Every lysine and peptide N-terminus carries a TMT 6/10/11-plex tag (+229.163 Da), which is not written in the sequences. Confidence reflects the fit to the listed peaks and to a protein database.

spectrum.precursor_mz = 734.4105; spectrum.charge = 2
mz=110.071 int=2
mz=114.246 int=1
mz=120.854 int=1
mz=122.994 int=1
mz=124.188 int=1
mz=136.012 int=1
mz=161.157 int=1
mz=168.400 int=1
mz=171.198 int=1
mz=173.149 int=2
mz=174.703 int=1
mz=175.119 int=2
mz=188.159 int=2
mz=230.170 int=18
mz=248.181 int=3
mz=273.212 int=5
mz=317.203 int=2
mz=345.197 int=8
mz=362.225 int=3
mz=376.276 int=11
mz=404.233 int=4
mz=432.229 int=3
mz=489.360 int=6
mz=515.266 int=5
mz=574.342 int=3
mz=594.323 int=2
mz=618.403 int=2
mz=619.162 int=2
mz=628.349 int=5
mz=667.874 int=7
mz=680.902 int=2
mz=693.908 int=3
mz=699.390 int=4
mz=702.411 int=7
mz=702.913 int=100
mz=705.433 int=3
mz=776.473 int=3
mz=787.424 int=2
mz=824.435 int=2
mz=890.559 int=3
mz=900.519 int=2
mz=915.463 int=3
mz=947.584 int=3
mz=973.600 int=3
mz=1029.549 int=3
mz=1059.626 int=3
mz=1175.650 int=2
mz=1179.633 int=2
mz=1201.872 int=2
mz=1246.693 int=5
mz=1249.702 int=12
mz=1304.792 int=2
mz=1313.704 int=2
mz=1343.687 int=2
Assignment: DSM[Oxidation]LASELK (90%)
Elemental formula: C57[13C]8H112N12[15N]2O21S
Theoretical neutral mass: 1466.8056 Da
Matched intensity: 31%
Bonds covered: 7 of 8
Neutral mass: 1466.806 Da
Stretches of unproven order: M3-L4
Assigned peaks:
mz=110.071 int=2 (none)
mz=114.246 int=1 (none)
mz=120.854 int=1 (none)
mz=122.994 int=1 (none)
mz=124.188 int=1 (none)
mz=136.012 int=1 (none)
mz=161.157 int=1 (none)
mz=168.400 int=1 (none)
mz=171.198 int=1 (none)
mz=173.149 int=2 (none)
mz=174.703 int=1 (none)
mz=175.119 int=2 (none)
mz=188.159 int=2 (none)
mz=230.170 int=18 (cleaved tag)
mz=248.181 int=3 (none)
mz=273.212 int=5 (none)
mz=317.203 int=2 (a1)
mz=345.197 int=8 (b1)
mz=362.225 int=3 (none)
mz=376.276 int=11 (y1)
mz=404.233 int=4 (a2)
mz=432.229 int=3 (b2)
mz=489.360 int=6 (y2)
mz=515.266 int=5 (b3-CH4SO)
mz=574.342 int=3 (none)
mz=594.323 int=2 (none)
mz=618.403 int=2 (y3)
mz=619.162 int=2 (none)
mz=628.349 int=5 (b4-CH4SO)
mz=667.874 int=7 (none)
mz=680.902 int=2 (none)
mz=693.908 int=3 (none)
mz=699.390 int=4 (b5-CH4SO)
mz=702.411 int=7 (parent-CH4SO²⁺)
mz=702.913 int=100 (none)
mz=705.433 int=3 (y4)
mz=776.473 int=3 (y5)
mz=787.424 int=2 (none)
mz=824.435 int=2 (none)
mz=890.559 int=3 (none)
mz=900.519 int=2 (none)
mz=915.463 int=3 (b7-CH4SO)
mz=947.584 int=3 (none)
mz=973.600 int=3 (none)
mz=1029.549 int=3 (none)
mz=1059.626 int=3 (y8-CH4SO)
mz=1175.650 int=2 (none)
mz=1179.633 int=2 (none)
mz=1201.872 int=2 (none)
mz=1246.693 int=5 (none)
mz=1249.702 int=12 (none)
mz=1304.792 int=2 (none)
mz=1313.704 int=2 (none)
mz=1343.687 int=2 (none)

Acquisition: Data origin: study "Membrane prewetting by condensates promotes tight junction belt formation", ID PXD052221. Sample species: Canis lupus familiaris. Conditions of this sample: strain: MDCK-II. The sample was digested using trypsin. Which instrument? Orbitrap Fusion Lumos.